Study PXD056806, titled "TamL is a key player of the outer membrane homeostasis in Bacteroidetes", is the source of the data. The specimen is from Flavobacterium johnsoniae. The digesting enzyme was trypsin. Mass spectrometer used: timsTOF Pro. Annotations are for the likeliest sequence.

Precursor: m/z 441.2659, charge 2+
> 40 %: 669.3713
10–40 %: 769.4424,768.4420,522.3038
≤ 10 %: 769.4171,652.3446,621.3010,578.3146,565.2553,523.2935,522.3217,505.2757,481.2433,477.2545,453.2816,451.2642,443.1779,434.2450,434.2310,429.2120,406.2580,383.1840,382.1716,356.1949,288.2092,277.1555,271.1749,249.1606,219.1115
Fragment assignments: 451.26 y3+ | 522.30 y4+ | 669.37 y5+ | 768.44 y6+ | 271.17 y2-NH3+ | 434.25 y3-NH3+ | 505.28 y4-NH3+ | 652.34 y5-NH3+ | 219.11 int(FA) | 249.16 int(YL-CO) | 277.16 int(YL) | 481.24 int(VFAY)
Possible identities: {"IVFAYLR": "99%"}
Modifications: none | Elemental formula: C44H68N10O9 | Calculated mass: 880.5171 Da | Error: +0.2 ppm | Bonds covered: 4 of 6 | Species: Flavobacterium johnsoniae | Residues whose order the peaks leave open: Y5-R7